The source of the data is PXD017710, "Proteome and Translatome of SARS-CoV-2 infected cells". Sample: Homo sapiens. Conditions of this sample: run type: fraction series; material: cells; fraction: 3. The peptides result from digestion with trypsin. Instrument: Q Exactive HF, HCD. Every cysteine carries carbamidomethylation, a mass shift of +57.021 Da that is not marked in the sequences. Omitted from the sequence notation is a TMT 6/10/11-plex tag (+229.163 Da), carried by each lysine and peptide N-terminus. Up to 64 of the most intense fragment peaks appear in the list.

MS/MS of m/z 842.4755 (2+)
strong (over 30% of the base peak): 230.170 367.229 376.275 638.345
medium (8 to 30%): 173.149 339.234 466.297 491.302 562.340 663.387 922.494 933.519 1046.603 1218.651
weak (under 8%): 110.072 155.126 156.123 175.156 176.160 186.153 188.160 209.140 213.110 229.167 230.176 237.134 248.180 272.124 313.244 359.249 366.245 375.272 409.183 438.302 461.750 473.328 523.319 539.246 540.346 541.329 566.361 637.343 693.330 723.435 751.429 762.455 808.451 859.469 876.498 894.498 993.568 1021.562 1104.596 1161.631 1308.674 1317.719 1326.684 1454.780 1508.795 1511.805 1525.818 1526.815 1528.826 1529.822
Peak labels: [(376.275, "y1 +K"), (491.302, "y2 +D"), (562.340, "y3 +A"), (663.387, "y4 +T"), (762.455, "y5 +V"), (876.498, "y6 +N"), (933.519, "y7 +G"), (1046.603, "y8 +L"), (1161.631, "y9 +D"), (1218.651, "y10 +G"), (1317.719, "y11 +V"), (367.229, "b1 +H"), (466.297, "b2 +V"), (523.319, "b3 +G"), (638.345, "b4 +D"), (751.429, "b5 +L"), (808.451, "b6 +G"), (922.494, "b7 +N"), (461.750, "b7++"), (1021.562, "b8 +V"), (1308.674, "b11 +TAD"), (359.249, "y1-NH3"), (859.469, "y6-NH3"), (1104.596, "b9-H2O"), (339.234, "a1"), (438.302, "a2"), (723.435, "a5"), (894.498, "a7"), (993.568, "a8"), (272.124, "internal-VGD"), (110.072, "Imm-H"), (230.170, "intact tag")]
Peptide: HVGDLGNVTADK (prob. 0.99)
Mods: only the fixed ones; Bond coverage: 11 of 11; Taxon: Homo sapiens; Observed mass: 1682.936 Da; Residues the ladder does not order: none